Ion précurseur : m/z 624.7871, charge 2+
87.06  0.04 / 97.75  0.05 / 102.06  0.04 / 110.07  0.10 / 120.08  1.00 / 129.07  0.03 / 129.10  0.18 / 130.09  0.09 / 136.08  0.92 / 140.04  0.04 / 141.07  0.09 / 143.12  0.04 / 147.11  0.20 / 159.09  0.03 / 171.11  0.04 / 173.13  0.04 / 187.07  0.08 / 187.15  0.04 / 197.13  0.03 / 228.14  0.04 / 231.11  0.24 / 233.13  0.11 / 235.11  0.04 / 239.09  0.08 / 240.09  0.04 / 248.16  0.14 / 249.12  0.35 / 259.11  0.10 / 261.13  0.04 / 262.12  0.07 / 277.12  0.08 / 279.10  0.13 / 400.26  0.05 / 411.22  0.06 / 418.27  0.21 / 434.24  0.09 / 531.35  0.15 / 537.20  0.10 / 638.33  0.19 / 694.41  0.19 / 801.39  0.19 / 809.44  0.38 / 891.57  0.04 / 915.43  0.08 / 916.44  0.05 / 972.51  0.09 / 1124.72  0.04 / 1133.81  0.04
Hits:
- ADFNYGFWTK [0.99]
Modifications: none
Monoisotopic mass: 1247.5611 Da
Bond coverage: 7 of 9
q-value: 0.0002
Species: Flavobacterium johnsoniae
Measured neutral mass: 1247.560 Da
Fragment matches: 87.06 -> Imm-N | 120.08 -> Imm-F | 129.10 -> y(1)-H2O | 130.09 -> y(1)-NH3 | 136.08 -> Imm-Y | 147.11 -> y(1) | 159.09 -> Imm-W | 187.07 -> b(2) | 248.16 -> y(2) | 262.12 -> internal-FN | 434.24 -> y(3) | 638.33 -> y(5) | 801.39 -> y(6) | 915.43 -> y(7)

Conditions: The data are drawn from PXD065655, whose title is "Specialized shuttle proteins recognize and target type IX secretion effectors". The sample material stems from Flavobacterium johnsoniae. The sample: strain: CJ1827 (streptomycin-resistant derivative of ATCC 17061); material: cell lysate; medium: Casitone Yeast Extract (CYE); extract: anti-GFP co-immunoprecipitation after DSSO cross-linking. The proteins underwent trypsin digestion. Which instrument? Q Exactive Plus. Fragments with a clear isotope pattern were recalculated as singly charged ions.